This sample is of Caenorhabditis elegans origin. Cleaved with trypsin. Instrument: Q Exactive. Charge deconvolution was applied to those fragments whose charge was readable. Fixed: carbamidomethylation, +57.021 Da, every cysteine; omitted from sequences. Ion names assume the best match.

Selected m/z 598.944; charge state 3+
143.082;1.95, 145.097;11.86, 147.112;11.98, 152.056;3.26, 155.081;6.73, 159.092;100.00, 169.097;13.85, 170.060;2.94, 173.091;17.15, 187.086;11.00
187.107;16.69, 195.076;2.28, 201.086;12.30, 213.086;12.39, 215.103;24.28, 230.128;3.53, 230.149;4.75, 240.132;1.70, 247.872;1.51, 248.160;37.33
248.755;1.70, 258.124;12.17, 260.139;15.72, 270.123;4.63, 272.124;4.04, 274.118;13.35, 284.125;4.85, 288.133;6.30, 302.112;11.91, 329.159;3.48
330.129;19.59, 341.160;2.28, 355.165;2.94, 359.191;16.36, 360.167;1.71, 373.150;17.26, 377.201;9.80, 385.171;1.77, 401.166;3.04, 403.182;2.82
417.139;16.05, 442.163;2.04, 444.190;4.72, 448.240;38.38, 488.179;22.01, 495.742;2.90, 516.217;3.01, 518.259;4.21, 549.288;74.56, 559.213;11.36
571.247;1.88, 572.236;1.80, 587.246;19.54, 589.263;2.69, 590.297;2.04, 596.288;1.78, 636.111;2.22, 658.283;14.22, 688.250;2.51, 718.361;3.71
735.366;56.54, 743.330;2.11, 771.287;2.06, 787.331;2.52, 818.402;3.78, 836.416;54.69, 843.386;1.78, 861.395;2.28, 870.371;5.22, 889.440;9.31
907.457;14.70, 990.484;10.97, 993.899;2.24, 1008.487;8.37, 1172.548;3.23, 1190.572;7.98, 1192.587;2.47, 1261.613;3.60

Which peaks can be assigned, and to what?
  147.112 y1 +K
  248.160 y2 +T
  377.201 y3 +E
  448.240 y4 +A
  549.288 y5 +T
  735.366 y6 +W
  836.416 y7 +T
  907.457 y8 +A
  1008.487 y9 +T
  215.103 b2 +VD
  330.129 b3 +D
  587.246 b5 +WA
  658.283 b6 +A
  787.331 b7 +E
  230.149 y2-H2O
  359.191 y3-H2O
  818.402 y7-H2O
  889.440 y8-H2O
  990.484 y9-H2O
  495.742 y9-H2O^2
  1190.572 y11-H2O
  596.288 y11-NH3^2
  1261.613 y12-H2O
  870.371 b8-H2O
  187.107 a2
  143.082 internal-AA
  145.097 internal-TA-CO
  155.081 internal-TA-H2O
  173.091 internal-TA
  201.086 internal-AE
  230.128 internal-WA-CO
  258.124 internal-WA
  260.139 internal-TW-CO
  270.123 internal-TW-H2O
  272.124 internal-AAE
  274.118 internal-DW-CO
  288.133 internal-TW
  302.112 internal-DW
  329.159 internal-WAA
  373.150 internal-DWA
  403.182 internal-ETAT
  417.139 internal-DDW
  444.190 internal-DWAA
  488.179 internal-DDWA
  159.092 immonium W

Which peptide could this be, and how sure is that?
  VDDWAAETATWTAETK - 0.99

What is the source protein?
Small ribosomal subunit protein uS2 (rps-0, P46769), residues 247 to 262.

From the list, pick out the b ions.
b2, b3, b5, b6 and b7.